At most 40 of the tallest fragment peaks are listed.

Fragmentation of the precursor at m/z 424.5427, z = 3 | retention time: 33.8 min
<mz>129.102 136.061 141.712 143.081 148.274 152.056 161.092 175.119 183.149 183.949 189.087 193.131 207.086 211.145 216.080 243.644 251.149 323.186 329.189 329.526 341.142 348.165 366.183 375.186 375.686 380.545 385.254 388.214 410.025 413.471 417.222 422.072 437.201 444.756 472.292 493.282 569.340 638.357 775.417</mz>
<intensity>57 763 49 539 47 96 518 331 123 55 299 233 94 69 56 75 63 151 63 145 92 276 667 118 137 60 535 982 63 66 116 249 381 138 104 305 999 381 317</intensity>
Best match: STPLHS[Phospho]PSPIR (98%)
Mods: phosphorylation on S6; Mass error: -0.7 ppm; Matched intensity: 58%; From protein: BAG family molecular chaperone regulator 3 (BAG3, O95817); Location: 284-294; Cleavage: one end was not made by the enzyme; Order taken from the database: S1-T2, P3-L4, H5-S6, P7-S8, P9-I10
Peak annotations:
- a2, 161.09
- y1, 175.12
- PL-CO internal, 183.15
- b2, 189.09
- y3++, 193.13
- PL internal, 211.15
- LH internal, 251.15
- y3, 385.25
- y7-H3PO4++, 388.21
- y7++, 437.20
- y8-H3PO4++, 444.76
- y9-H3PO4++, 493.28
- y5, 569.34
- y6-H3PO4, 638.36
- y7-H3PO4, 775.42

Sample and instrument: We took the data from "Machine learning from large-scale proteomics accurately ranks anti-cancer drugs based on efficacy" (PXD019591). Sample: Homo sapiens. The sample: material: cancer cell line. Proteolysis: trypsin. Instrument | Q Exactive Plus.